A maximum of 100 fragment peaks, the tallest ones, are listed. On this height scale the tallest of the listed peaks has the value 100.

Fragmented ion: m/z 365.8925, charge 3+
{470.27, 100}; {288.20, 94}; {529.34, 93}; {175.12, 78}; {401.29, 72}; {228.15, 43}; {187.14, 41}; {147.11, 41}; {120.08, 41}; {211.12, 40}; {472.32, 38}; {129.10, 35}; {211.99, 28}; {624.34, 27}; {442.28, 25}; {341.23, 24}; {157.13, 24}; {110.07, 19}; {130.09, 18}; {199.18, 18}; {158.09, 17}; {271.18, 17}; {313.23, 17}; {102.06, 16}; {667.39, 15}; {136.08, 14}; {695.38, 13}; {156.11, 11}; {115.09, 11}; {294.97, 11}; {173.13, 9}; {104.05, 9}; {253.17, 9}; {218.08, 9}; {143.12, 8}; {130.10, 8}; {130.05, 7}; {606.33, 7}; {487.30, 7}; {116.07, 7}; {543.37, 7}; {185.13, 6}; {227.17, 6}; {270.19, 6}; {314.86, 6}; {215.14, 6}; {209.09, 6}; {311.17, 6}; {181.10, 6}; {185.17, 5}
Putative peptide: ARIEPGAIIR (firm)
Modifications: none
Chemical formula: C48H86N16O13
Mass error: -0.3 ppm
Share of listed intensity explained: 67%
From protein: 2,3,4,5-tetrahydropyridine-2,6-dicarboxylate N-acetyltransferase (dapH, O34981)
Precursor neutral mass: 1094.656 Da
Order not shown by the fragments: A1-R2
Assignments: 175.12 [y1], 288.20 [y2], 401.29 [y3], 472.32 [y4], 529.34 [y5], 228.15 [b2], 341.23 [b3], 470.27 [b4], 624.34 [b6], 695.38 [b7], 158.09 [y1-17], 270.19 [y2-18], 271.18 [y2-17], 211.12 [b2-17], 606.33 [b6-18], 313.23 [a3], 442.28 [a4], 667.39 [a7], 157.13 [internal-AI-28], 185.13 [internal-AI], 199.18 [internal-II-28], 227.17 [internal-II], 102.06 [E immonium]

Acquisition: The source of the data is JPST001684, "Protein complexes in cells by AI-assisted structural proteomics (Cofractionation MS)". This one is from Bacillus subtilis subsp. subtilis str. 168. Digestion: trypsin. Note that the instrument was Q Exactive.